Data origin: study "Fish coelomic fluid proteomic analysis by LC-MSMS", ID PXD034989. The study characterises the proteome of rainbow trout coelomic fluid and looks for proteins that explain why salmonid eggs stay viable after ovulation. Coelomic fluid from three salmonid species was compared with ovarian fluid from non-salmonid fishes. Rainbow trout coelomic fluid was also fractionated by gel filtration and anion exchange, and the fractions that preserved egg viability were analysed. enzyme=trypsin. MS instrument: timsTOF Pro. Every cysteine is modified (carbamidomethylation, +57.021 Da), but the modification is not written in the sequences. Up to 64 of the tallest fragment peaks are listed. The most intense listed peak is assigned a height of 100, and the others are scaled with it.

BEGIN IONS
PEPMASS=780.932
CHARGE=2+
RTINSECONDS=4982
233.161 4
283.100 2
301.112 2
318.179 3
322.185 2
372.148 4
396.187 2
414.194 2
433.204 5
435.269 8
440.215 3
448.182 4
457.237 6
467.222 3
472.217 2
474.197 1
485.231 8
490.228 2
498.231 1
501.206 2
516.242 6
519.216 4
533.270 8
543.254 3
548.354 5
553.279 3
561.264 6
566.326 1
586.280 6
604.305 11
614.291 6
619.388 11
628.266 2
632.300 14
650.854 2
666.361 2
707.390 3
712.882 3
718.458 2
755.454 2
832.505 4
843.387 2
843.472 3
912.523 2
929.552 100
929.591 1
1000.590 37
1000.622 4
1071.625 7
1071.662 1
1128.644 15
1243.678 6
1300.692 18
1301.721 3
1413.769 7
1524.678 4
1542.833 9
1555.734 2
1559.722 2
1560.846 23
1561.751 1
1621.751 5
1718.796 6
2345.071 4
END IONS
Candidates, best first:
1. FLGDGAAPNVAIIFR (prob. 0.99)
Calculated monoisotopic mass: 1559.8460 Da
Matched intensity: 74%
Cleavages seen: 13 of 14
Neutral mass: 1559.849 Da
Marked peaks:
a2 233.161
int. GDGA 301.112
b3 318.179
y2 322.185
b4 433.204
y3 435.269
b5-H2O 472.217
b5 490.228
a6 533.270
b6-H2O 543.254
y4 548.354
b6 561.264
a7 604.305
b7-H2O 614.291
y5 619.388
b7 632.300
y13^2+ 650.854
y14^2+ 707.390
y6 718.458
y7 832.505
b9 843.387
y8-NH3 912.523
y8 929.552
y9 1000.590
y10 1071.625
y11 1128.644
y12 1243.678
y13 1300.692
y14 1413.769
prec 1560.846